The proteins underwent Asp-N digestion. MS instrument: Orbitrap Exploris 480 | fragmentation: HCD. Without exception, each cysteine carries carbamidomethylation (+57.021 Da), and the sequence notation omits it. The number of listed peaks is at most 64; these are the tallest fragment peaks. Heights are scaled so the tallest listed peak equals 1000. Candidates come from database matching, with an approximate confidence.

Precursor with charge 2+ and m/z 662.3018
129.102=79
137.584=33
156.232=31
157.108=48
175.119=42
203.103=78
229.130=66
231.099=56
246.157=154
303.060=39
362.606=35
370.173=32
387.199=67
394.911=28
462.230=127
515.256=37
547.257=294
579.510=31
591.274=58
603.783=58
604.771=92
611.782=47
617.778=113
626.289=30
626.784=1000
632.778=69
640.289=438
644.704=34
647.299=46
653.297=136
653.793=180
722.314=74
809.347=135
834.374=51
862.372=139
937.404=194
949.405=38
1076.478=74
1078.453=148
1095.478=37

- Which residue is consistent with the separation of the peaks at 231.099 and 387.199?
  Between the peaks lies a gap of 156.100, matching arginine (R), for which the residue mass is 156.101.

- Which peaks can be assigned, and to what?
  246.157 [y2] | 462.230 [y4] | 591.274 [y5] | 722.314 [y6] | 809.347 [y7] | 937.404 [y8] | 547.257 [y9++] | 611.782 [y10++] | 231.099 [b2] | 387.199 [b3] | 515.256 [b4] | 862.372 [b7] | 949.405 [b8] | 1078.453 [b9] | 617.778 [b10++] | 229.130 [y2-NH3] | 1076.478 [y9-NH3] | 370.173 [b3-NH3] | 203.103 [a2] | 834.374 [a7] | 653.297 [prec-H2O++] | 653.793 [prec-NH3++]

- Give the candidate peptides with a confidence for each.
  - TERQSMESERA | 99%